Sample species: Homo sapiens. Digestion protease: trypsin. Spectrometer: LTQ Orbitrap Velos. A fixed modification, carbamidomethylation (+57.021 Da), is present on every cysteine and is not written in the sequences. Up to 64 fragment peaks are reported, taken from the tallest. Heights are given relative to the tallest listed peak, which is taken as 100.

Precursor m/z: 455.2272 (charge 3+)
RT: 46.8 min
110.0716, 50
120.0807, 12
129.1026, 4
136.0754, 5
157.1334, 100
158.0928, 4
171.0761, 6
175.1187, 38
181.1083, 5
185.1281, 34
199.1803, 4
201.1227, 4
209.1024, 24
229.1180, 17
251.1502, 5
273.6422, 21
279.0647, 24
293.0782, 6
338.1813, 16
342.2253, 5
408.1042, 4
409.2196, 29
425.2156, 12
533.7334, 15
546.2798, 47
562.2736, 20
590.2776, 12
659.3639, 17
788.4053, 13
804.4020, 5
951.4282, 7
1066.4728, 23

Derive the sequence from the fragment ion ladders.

With m/z 455.2272 and charge 3+, the precursor has a neutral mass of 1362.660 Da.

y ladder from the C-terminus, baseline water + proton = 19.018:
y1 175.1187: +156.1009 = R
y2 338.1813: +163.0626 = Y
y3 409.2196: +71.0383 = A
y4 546.2798: +137.0602 = H
y5 659.3639: +113.0841 = L/I
y6 788.4053: +129.0414 = E
y7 951.4282: +163.0229 = M(+31.99)
y8 1066.4728: +115.0446 = D
From the end of the y ladder to the whole peptide (MH+): 297.19 = a gap of unknown composition

Partial sequence: [297.19]DM[Dioxidation]ELHAYR. Leu and Ile weigh the same, so both are written L.

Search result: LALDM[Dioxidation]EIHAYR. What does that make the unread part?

LAL weighs 297.205, for the gap of 297.19.
The whole peptide comes to 1362.660 Da, against 1362.660 measured.

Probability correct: 0.90
Matched peaks: H immonium 110.0716, Y immonium 136.0754, a2 157.1334, y1-17 158.0928, y1 175.1187, internal HA-28 181.1083, b2 185.1281, internal LD-28 201.1227, internal HA 209.1024, internal LD 229.1180, internal IH 251.1502, y4(2+) 273.6422, internal DM[Dioxidation] 279.0647, internal M[Dioxidation]E 293.0782, y2 338.1813, internal DM[Dioxidation]E 408.1042, y3 409.2196, y8(2+) 533.7334, y4 546.2798, y9(2+) 590.2776, y5 659.3639, y6 788.4053, y7 951.4282, y8 1066.4728